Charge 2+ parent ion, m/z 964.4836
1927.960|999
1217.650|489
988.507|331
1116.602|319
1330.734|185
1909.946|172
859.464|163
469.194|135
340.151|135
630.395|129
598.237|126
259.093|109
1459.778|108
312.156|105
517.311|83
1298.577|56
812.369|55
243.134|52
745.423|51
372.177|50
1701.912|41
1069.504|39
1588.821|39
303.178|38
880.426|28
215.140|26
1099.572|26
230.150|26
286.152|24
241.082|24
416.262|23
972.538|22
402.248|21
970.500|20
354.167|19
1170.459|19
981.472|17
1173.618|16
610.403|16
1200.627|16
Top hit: [Gln->pyro-Glu]-QDIEELTKENDITIQR (prob. 99%)
PTMs: cyclisation to pyroglutamate on the N-terminus
Elemental formula: C81H134N22O32
Theoretical neutral mass: 1926.9535 Da
Precursor mass error: -0.4 ppm
Matched intensity: 93%
Cleavages seen: 13 of 15
Protein match: Vacuolar protein sorting-associated protein 1 (VPS1, P21576)
Residues: 668-683
Interpreted peaks: y2 +QR 303.178 | y3 +I 416.262 | y4 +T 517.311 | y5 +I 630.395 | y6 +D 745.423 | y7 +N 859.464 | y8 +E 988.507 | y9 +K 1116.602 | y10 +T 1217.650 | y11 +L 1330.734 | y12 +E 1459.778 | y13 +E 1588.821 | y14 +I 1701.912 | b3 +[Gln->pyro-Glu]-QDI 340.151 | b4 +E 469.194 | b5 +E 598.237 | b7 +LT 812.369 | b9 +KE 1069.504 | b11 +ND 1298.577 | y2-17 286.152 | y8-18 970.500 | y9-17 1099.572 | y10-17 1200.627 | a3 312.156 | prec 1927.960 | internal-LT 215.140 | internal-TK 230.150 | internal-EE-18 241.082 | internal-IE 243.134 | internal-EE 259.093 | internal-IEE-18 354.167 | internal-IEE 372.177

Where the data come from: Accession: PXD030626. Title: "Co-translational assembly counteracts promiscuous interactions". organism=Saccharomyces cerevisiae. Experimental condition: material: affinity pull-down eluate. The protease here was trypsin. Spectrometer: Orbitrap Fusion Lumos. Fragments with a clear isotope pattern were recalculated as singly charged ions.